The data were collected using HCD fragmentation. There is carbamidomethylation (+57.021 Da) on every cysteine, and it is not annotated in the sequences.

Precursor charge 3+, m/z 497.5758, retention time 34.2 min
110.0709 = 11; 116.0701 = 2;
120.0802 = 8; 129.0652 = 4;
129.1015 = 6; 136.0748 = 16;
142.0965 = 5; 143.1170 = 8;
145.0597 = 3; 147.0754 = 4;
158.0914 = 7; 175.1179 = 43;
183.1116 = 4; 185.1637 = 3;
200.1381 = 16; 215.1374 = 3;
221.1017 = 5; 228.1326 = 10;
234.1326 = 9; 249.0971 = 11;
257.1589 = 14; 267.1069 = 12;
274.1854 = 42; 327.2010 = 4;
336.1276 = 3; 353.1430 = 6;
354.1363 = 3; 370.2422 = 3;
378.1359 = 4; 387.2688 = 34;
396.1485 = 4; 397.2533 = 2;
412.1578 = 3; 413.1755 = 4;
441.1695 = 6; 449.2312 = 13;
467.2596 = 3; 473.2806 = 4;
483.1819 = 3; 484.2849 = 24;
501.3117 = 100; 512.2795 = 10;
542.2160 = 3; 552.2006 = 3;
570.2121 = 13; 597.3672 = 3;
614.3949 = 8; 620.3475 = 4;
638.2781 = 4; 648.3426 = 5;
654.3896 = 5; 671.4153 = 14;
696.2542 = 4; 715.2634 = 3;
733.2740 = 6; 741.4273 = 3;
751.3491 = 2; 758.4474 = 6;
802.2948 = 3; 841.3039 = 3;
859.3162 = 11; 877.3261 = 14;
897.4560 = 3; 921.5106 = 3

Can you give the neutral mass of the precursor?
Subtract 1.00728 from the m/z and multiply the result by 3: 1489.706 Da.

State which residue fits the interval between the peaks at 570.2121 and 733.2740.
The residue mass of tyrosine (Y) is 163.0633, which matches the gap of 163.0619.

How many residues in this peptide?
A total of 13 residues.

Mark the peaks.
175.1179  y(1)
274.1854  y(2)
387.2688  y(3)
501.3117  y(4)
614.3949  y(5)
671.4153  y(6)
758.4474  y(7)
921.5106  y(8)
441.1695  b(4)
570.2121  b(5)
733.2740  b(6)
877.3261  b(8)
158.0914  y(1)-NH3
257.1589  y(2)-NH3
370.2422  y(3)-NH3
484.2849  y(4)-NH3
597.3672  y(5)-NH3
654.3896  y(6)-NH3
741.4273  y(7)-NH3
552.2006  b(5)-H2O
715.2634  b(6)-H2O
802.2948  b(7)-H2O
859.3162  b(8)-H2O
147.0754  a(2)
413.1755  a(4)
542.2160  a(5)
145.0597  int SG
200.1381  int LN-CO
228.1326  int LN
249.0971  int EH-H2O
267.1069  int EH
327.2010  int NIV
336.1276  int SEH-H2O
354.1363  int SEH
378.1359  int EHE-H2O
396.1485  int EHE
483.1819  int SEHE
110.0709  imm(H)
136.0748  imm(Y)

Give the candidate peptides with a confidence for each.
SSEHEYSGLNIVR
Estimated probability: 99%

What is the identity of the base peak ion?
m/z 501.3117: y(4), the last 4 residues (NIVR), charge 1+.